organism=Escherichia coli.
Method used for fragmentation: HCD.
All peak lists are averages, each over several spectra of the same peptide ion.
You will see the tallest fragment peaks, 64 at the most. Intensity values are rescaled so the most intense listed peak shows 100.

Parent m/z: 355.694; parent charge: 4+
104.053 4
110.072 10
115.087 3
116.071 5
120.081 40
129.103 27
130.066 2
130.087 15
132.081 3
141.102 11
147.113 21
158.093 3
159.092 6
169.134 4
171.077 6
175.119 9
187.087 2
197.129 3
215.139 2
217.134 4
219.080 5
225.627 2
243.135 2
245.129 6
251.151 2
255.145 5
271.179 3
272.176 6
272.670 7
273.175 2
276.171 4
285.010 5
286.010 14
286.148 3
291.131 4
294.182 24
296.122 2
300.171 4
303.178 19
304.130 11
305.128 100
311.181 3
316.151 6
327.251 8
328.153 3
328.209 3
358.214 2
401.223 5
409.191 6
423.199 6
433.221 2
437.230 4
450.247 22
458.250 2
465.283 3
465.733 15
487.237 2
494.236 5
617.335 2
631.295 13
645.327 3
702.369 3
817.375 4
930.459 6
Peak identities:
| m/z | ion |
|---|---|
| 147.113 | y1 |
| 294.182 | y2 |
| 197.129 | y3^2 |
| 300.171 | b2 |
| 437.230 | b3 |
| 645.327 | b5 |
| 930.459 | b8 |
| 465.733 | b8^2 |
| 129.103 | y1-H2O |
| 130.087 | y1-NH3 |
| 276.171 | y2-H2O |
| 272.176 | a2 |
| 617.335 | a5 |
| 423.199 | internal HLGD |
| 110.072 | Imm-H |
| 120.081 | Imm-F |
| 159.092 | Imm-W |
| 273.175 | a2+i |
First choice: LWHAHLGDPVFK
Confidence in the match: 99%
Runners-up: nothing close
PTMs: none
Explained intensity: 36%
Order taken from the database: L1-W2, A4-H5, L6-D8